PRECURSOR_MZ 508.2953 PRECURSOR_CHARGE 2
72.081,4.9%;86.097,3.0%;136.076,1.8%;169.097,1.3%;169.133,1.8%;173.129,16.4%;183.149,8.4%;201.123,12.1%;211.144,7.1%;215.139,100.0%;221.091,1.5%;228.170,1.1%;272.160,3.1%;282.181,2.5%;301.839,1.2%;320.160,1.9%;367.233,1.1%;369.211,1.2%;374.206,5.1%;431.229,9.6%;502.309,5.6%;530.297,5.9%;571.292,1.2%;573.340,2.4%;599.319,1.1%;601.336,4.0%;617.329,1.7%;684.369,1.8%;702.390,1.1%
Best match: SIAPIYGVPV
ID confidence: 0.99
Modifications: none; Theoretical neutral mass: 1014.5750 Da; Error: +1.0 ppm; Share of listed intensity explained: 89%; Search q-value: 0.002; Protein: Fructose-bisphosphate aldolase (SMACR_08213, A0A8S8ZDL3); Organism: Sordaria macrospora; Precursor neutral mass: 1014.576 Da
Matched peaks: 215.139 = y2, 201.123 = b2, 272.160 = b3, 369.211 = b4, 684.369 = b7-H2O, 173.129 = a2, 169.097 = internal AP, 183.149 = internal PI-CO, 211.144 = internal PI, 221.091 = internal YG, 282.181 = internal IAP, 320.160 = internal YGV, 374.206 = internal PIY, 431.229 = internal PIYG, 530.297 = internal PIYGV, 72.081 = imm. V, 86.097 = imm. L/I, 136.076 = imm. Y

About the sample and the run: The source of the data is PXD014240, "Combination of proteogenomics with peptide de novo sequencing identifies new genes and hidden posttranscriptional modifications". This sample is of Sordaria macrospora origin. Enzyme: trypsin.